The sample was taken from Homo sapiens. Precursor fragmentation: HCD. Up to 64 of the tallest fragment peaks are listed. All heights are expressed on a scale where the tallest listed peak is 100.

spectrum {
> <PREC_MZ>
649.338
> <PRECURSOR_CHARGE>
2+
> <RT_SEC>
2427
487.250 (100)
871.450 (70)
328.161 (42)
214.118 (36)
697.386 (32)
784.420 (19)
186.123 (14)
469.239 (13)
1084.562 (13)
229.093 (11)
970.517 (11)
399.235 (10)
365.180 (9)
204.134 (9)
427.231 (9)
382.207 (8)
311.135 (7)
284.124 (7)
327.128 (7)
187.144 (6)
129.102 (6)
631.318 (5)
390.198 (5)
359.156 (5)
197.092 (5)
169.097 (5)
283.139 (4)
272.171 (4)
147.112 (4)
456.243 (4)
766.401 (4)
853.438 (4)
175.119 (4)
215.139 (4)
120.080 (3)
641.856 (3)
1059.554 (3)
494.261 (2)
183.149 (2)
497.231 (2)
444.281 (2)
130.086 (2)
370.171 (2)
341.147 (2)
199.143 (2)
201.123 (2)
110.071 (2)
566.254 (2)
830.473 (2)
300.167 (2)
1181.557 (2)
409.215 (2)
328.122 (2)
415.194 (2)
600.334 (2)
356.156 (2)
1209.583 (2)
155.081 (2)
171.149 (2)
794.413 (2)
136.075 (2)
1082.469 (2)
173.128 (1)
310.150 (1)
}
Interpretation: VNNVSSPLPGEGK
Confidence: 99%
PTMs: none; Molecular formula: C55H92N16O20; Calculated mass: 1296.6674 Da; Precursor neutral mass: 1296.661 Da; Residues the ladder does not order: V1-N2, G10-E11
Assignments: y1-H2O 129.10 | y1-NH3 130.09 | y1 147.11 | PG internal 155.08 | a2 186.12 | b2-NH3 197.09 | y2 204.13 | b2 214.12 | NN internal 229.09 | PGE internal 284.12 | a3 300.17 | b3-H2O 310.15 | b3-NH3 311.14 | b3 328.16 | PGEG internal 341.15 | y4 390.20 | a4 399.24 | b4-H2O 409.22 | NNVS internal 415.19 | b4 427.23 | y5-H2O 469.24 | y5 487.25 | PLPGE internal 494.26 | b5-NH3 497.23 | y6 600.33 | y7 697.39 | y8-H2O 766.40 | y8 784.42 | y9-H2O 853.44 | y9 871.45 | y10 970.52 | y11 1084.56